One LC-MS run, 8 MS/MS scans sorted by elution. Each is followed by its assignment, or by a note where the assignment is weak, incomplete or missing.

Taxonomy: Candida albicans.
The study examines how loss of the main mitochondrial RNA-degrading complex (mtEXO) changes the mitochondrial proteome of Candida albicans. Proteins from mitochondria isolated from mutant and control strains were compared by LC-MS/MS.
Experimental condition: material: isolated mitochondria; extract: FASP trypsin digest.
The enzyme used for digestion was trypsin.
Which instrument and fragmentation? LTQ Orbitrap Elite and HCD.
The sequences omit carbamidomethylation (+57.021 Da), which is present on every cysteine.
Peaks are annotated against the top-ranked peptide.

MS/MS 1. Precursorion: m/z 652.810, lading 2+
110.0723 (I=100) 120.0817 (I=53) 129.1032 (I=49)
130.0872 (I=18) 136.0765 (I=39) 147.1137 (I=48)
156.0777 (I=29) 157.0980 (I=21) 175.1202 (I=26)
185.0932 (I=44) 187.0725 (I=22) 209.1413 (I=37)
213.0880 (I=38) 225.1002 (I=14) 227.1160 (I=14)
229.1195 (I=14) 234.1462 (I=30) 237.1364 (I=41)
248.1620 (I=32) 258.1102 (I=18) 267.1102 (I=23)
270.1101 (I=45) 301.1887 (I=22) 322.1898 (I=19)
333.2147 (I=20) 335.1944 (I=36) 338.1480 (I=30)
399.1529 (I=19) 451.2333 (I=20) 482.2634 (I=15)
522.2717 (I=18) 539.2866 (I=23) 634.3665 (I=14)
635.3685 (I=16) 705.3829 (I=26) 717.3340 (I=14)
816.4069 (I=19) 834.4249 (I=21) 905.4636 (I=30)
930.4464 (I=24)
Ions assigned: imm. H at 110.0723; imm. F at 120.0817; y1 at 175.1202; y2 at 322.1898; y3 at 451.2333; y5 at 717.3340; y6 at 816.4069; y7 at 930.4464
Proposed peptide: FSHNVEHEFR picked at isotope +3 - 85% / none of these - 15%
Calculated mass: 1300.5949 Da
From protein: Large ribosomal subunit protein mL38 (CAALFM_C203560CA, Q5AHD3)
Protein positions: 193-202

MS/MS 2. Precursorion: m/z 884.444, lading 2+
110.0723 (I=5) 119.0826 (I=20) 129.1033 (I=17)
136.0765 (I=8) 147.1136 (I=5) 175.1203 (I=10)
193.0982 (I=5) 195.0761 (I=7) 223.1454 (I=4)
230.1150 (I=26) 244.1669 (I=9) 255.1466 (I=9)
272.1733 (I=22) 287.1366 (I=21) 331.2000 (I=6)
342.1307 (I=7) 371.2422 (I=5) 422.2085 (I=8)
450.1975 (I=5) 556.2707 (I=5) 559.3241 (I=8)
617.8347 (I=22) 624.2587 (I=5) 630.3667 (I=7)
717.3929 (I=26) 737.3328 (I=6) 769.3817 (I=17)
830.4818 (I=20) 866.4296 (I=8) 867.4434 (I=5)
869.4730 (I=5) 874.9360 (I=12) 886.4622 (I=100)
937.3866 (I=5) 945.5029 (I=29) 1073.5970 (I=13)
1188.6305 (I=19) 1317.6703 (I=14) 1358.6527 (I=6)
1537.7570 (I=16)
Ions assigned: imm. Y at 136.0765; y1 at 175.1203; b2 at 230.1150; y2-NH3 at 255.1466; y2 at 272.1733; b3 at 287.1366; y3 at 371.2422; a4 at 422.2085; b4 at 450.1975; y5 at 559.3241; y6 at 630.3667; y7 at 717.3929; y14^2 at 769.3817; y8 at 830.4818; parent-H2O^2 at 874.9360; b8 at 937.3866; y9 at 945.5029; y10 at 1073.5970; y11 at 1188.6305; y12 at 1317.6703; y14 at 1537.7570
Proposed peptide: TQGYEDKDISASTVPR picked at isotope +1 - 90%
Calculated mass: 1765.8483 Da
From protein: Uncharacterized protein (CAALFM_C111200WA, A0A1D8PF42)
Protein positions: 839-854

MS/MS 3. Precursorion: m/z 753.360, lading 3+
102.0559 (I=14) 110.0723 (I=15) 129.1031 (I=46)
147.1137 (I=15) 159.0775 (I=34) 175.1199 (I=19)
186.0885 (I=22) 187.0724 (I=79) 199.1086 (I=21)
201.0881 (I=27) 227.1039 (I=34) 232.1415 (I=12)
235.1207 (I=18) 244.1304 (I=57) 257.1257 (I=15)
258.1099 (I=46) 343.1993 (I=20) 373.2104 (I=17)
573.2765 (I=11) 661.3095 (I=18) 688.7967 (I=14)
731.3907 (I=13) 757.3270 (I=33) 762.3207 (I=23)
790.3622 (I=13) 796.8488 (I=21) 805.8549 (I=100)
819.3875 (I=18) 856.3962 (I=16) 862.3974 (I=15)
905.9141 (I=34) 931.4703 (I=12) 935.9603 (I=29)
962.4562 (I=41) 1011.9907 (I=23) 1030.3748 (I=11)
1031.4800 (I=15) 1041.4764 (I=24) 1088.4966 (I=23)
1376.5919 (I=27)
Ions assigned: imm. E at 102.0559; y1-H2O at 129.1031; y1 at 147.1137; a2 at 159.0775; b2 at 187.0724; b3 at 258.1099; y7 at 790.3622; y17^2 at 935.9603
Proposed peptide: DAAEPEIQDGEALKGDDNIEK picked at isotope +1 - 90%
Calculated mass: 2256.0394 Da
From protein: Slk19p (KER1, Q5ADT0)
Protein positions: 206-226

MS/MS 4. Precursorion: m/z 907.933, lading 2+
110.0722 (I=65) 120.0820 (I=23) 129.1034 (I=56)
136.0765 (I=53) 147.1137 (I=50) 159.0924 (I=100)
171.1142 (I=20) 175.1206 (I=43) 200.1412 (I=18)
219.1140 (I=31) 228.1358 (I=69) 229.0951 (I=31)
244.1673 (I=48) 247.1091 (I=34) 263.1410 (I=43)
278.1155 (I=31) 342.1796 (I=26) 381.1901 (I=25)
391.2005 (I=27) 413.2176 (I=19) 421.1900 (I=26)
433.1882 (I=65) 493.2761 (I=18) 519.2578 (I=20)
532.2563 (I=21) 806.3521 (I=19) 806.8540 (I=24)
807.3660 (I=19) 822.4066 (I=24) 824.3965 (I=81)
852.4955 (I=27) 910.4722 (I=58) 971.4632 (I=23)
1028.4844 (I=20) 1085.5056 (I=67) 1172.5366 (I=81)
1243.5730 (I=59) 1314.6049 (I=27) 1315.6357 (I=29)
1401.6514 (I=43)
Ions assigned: imm. F at 120.0820; y1 at 175.1206; a2 at 200.1412; b2 at 228.1358; b3 at 342.1796; b4 at 413.2176; y8-NH3 at 807.3660; y8 at 824.3965; y9 at 971.4632; y10 at 1028.4844; y11 at 1085.5056; y12 at 1172.5366; y13 at 1243.5730; y14 at 1314.6049; y15 at 1401.6514
Proposed peptide: INNASAASGGFPSSSFSGR picked at isotope +1 - 99%
Calculated mass: 1812.8391 Da
From protein: Type I HSP40 co-chaperone (HLJ1, A0A1D8PRI1)
Protein positions: 94-112

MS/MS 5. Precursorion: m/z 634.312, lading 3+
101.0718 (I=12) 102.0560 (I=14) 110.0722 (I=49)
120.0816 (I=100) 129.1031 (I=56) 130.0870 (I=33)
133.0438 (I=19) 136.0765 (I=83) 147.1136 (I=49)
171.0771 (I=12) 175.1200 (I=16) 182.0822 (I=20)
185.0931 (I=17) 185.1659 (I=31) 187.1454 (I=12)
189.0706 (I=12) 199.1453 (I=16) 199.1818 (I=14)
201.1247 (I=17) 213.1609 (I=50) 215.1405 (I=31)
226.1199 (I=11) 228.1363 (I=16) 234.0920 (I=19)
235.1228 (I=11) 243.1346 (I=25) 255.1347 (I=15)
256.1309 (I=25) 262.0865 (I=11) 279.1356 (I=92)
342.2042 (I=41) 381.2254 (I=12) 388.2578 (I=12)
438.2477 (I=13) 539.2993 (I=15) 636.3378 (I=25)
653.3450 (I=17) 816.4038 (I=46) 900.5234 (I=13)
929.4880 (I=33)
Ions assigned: imm. H at 110.0722; imm. F at 120.0816; y1-H2O at 129.1031; y1-NH3 at 130.0870; a1 at 133.0438; imm. Y at 136.0765; y1 at 147.1136; a2 at 234.0920; int TGP at 256.1309; b2 at 262.0865; y3 at 381.2254; y4 at 438.2477; y5 at 539.2993; y6 at 653.3450; y7 at 816.4038; y8 at 929.4880
Proposed peptide: CTYGTGAFLLYNTGPHK picked at isotope +1 - 99%
Calculated mass: 1898.8985 Da
From protein: glycerol kinase (GUT1, Q59KQ1)
Protein positions: 359-375

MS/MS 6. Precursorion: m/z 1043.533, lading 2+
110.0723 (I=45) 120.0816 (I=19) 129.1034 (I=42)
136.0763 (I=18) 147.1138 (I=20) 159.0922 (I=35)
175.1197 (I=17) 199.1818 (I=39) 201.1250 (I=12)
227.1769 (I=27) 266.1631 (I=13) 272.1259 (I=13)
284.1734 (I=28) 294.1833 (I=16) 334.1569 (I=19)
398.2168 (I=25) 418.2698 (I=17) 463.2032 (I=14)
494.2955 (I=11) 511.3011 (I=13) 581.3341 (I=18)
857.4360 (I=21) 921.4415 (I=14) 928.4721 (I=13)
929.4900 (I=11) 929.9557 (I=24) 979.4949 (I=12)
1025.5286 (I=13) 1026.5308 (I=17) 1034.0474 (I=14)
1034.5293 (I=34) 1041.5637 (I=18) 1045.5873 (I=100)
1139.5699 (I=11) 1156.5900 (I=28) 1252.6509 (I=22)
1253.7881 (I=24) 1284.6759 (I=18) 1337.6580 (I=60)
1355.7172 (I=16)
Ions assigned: imm. H at 110.0723; y1-H2O at 129.1034; y1 at 147.1138; a2 at 199.1818; int IS at 201.1250; b2 at 227.1769; y2-H2O at 266.1631; y2 at 284.1734; y3 at 398.2168; y4 at 511.3011; y7 at 857.4360; y17-NH3^2 at 921.4415; y8 at 928.4721; y17^2 at 929.9557; parent-NH3^2 at 1034.5293; y9 at 1041.5637; y10 at 1156.5900; y11 at 1284.6759; y12 at 1355.7172
Proposed peptide: LISSAEEAKDLASQMLNHK picked at isotope +1 - 90%
Calculated mass: 2084.0572 Da
From protein: Succinate--CoA ligase [ADP-forming] subunit beta, mitochondrial (LSC2, A0A1D8PTB5)
Protein positions: 88-106

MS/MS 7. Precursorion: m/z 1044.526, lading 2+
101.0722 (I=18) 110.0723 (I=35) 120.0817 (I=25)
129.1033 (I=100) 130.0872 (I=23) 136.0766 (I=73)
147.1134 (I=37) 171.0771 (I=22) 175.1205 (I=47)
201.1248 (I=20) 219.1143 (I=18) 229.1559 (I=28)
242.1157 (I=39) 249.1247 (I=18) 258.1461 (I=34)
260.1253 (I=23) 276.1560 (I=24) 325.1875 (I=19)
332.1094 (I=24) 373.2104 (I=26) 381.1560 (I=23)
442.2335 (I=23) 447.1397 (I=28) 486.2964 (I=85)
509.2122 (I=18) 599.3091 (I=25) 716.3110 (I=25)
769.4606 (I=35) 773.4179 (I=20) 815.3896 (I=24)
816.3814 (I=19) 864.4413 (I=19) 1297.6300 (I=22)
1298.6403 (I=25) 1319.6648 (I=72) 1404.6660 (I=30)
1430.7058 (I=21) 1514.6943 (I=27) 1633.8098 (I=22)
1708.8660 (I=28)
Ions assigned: y1-H2O at 129.1033; y1-NH3 at 130.0872; imm. Y at 136.0766; y1 at 147.1134; b2-H2O at 171.0771; b3-H2O at 242.1157; b3 at 260.1253; b4 at 373.2104; b5-H2O at 442.2335; y4-NH3 at 486.2964; y13 at 1514.6943
Proposed peptide: STAISLYASMTDEDVKDIK picked at isotope +1 - 60% / ENHQLFTNYIQDVPIEK - 15% / none of these - 25%
Another sequence also explains some of the peaks.

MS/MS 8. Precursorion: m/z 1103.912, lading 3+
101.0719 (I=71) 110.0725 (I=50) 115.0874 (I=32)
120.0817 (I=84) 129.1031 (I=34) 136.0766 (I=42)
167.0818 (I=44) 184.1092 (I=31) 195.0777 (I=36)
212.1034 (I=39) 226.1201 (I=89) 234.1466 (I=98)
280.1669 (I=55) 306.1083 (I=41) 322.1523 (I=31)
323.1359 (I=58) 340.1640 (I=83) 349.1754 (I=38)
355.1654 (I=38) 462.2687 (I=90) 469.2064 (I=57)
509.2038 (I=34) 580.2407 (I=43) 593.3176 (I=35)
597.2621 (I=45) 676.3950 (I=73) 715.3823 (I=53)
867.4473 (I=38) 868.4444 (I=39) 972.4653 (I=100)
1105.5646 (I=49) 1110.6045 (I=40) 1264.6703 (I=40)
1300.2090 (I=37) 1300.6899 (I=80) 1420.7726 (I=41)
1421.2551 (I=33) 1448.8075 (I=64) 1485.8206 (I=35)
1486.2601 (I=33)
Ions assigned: imm. Q at 101.0719; imm. H at 110.0725; imm. F at 120.0817; y1-H2O at 129.1031; a2 at 184.1092; b2-NH3 at 195.0777; b2 at 212.1034; int PQ at 226.1201; y2 at 234.1466; b3-H2O at 322.1523; b3-NH3 at 323.1359; b3 at 340.1640; y3 at 349.1754; int PQE at 355.1654; b4 at 469.2064; b5-NH3 at 509.2038; b6-NH3 at 580.2407; b6 at 597.2621; y6 at 676.3950; y10 at 1110.6045; y22^2 at 1264.6703; y23^2 at 1300.2090; y26^2 at 1420.7726; y13 at 1448.8075
Proposed peptide: NPQEGAIAWQNIIHSSNPQLTSFVTLLDSK picked at isotope +1 - 85% / none of these - 15%
Calculated mass: 3307.6837 Da
From protein: Exocyst complex component Sec8 (SEC8, A0A1D8PPF9)
Protein positions: 232-261